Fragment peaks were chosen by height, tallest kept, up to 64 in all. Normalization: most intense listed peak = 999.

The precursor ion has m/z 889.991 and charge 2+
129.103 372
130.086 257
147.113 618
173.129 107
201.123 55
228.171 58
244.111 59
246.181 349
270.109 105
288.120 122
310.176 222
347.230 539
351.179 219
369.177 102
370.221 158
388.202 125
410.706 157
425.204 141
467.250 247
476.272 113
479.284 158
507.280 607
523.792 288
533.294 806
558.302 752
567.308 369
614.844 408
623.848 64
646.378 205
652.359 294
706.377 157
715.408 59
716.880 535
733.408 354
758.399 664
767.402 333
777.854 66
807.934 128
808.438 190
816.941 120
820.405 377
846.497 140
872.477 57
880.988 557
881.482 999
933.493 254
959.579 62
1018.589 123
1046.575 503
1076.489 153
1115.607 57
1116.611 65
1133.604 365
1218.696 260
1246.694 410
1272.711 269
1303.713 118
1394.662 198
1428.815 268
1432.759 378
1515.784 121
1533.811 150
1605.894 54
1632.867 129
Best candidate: RVNHPSEILSIGETVK
Match probability: 99%
Competing matches: none
Chemical formula: C77H131N23O25; Theoretical neutral mass: 1777.9686 Da; Bonds covered: 11 of 15
Marked peaks: {"prec-NH3 2+": 881.482, "y5": 533.294, "b10-H2O 2+": 558.302, "b14-H2O 2+": 758.399, "y1": 147.113, "b4": 507.280, "prec-H2O 2+": 880.988, "y3": 347.230, "b13 2+": 716.880, "b9": 1046.575, "b11": 1246.694, "b11-H2O 2+": 614.844, "b13": 1432.759, "b7": 820.405, "y1-H2O": 129.103, "b10 2+": 567.308, "b10": 1133.604, "y7": 733.408, "y2": 246.181, "b14 2+": 767.402, "b12 2+": 652.359, "b9 2+": 523.792, "y12": 1272.711, "a11": 1218.696, "y1-NH3": 130.086, "b8": 933.493, "b8 2+": 467.250, "int. VNH": 351.179, "y6": 646.378, "b15-H2O 2+ isotope": 808.438, "a4": 479.284, "b3": 370.221, "b14": 1533.811, "y8": 846.497, "b15": 1632.867, "b15-H2O 2+": 807.934, "int. GET": 288.120, "b14-H2O": 1515.784, "b15 2+": 816.941, "b12": 1303.713, "y4": 476.272, "int. LS-CO": 173.129, "int. GET-H2O": 270.109, "b10-H2O isotope": 1116.611, "b11 2+": 623.848, "y9": 959.579, "y2-H2O": 228.171, "b10-H2O": 1115.607, "int. LS": 201.123}

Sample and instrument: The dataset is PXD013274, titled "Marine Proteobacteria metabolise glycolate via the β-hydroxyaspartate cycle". Species: Paracoccus denitrificans PD1222. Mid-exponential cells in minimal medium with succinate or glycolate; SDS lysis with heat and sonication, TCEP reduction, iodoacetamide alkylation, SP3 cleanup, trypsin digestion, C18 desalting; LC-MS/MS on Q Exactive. Recorded for this sample: strain: PD1222; material: cells; time: mid-exponential phase; extract: SDS lysate, tryptic peptides (SP3). The protein sample was treated with trypsin for digestion. Mass spectrometer: Q Exactive.